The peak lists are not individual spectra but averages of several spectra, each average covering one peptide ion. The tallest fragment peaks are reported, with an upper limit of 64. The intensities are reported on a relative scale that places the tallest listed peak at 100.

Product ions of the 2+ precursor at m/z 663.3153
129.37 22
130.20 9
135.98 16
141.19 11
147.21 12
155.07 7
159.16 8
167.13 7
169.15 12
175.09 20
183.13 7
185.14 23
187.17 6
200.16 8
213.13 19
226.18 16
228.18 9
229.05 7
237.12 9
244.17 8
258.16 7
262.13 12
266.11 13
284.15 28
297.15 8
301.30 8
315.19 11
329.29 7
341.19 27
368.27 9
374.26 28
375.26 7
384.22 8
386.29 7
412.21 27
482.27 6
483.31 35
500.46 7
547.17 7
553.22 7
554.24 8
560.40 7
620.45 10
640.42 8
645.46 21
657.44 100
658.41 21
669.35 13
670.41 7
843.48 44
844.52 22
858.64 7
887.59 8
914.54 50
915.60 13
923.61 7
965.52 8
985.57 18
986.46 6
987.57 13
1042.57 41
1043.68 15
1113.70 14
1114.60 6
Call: DPAGAAWPADAQR, 99%
Modifications: none; Share of listed intensity explained: 66%; Cleavages seen: 9 of 12; Order taken from the database: D1-P2, A9-D10, A11-Q12
Fragment ions:
129.37 22 ?
130.20 9 ?
135.98 16 ?
141.19 11 ?
147.21 12 ?
155.07 7 ?
159.16 8 W immonium
167.13 7 ?
169.15 12 ?
175.09 20 y1
183.13 7 ?
185.14 23 a2
187.17 6 ?
200.16 8 ?
213.13 19 b2
226.18 16 ?
228.18 9 ?
229.05 7 ?
237.12 9 ?
244.17 8 ?
258.16 7 ?
262.13 12 ?
266.11 13 b3-H2O
284.15 28 b3
297.15 8 ?
301.30 8 ?
315.19 11 ?
329.29 7 y6++
341.19 27 b4
368.27 9 ?
374.26 28 y3
375.26 7 y3 isotope
384.22 8 a5
386.29 7 ?
412.21 27 b5
482.27 6 ?
483.31 35 b6
500.46 7 ?
547.17 7 ?
553.22 7 ?
554.24 8 ?
560.40 7 y5
620.45 10 ?
640.42 8 y6-NH3
645.46 21 ?
657.44 100 y6
658.41 21 y6 isotope
669.35 13 b7
670.41 7 b7 isotope
843.48 44 y7
844.52 22 y7 isotope
858.64 7 ?
887.59 8 ?
914.54 50 y8
915.60 13 y8 isotope
923.61 7 ?
965.52 8 ?
985.57 18 y9
986.46 6 y9 isotope
987.57 13 ?
1042.57 41 y10
1043.68 15 y10 isotope
1113.70 14 y11
1114.60 6 y11 isotope

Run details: Organism: Zea mays. The data were collected using HCD fragmentation. Expect fragment mass errors of up to 0.5 m/z.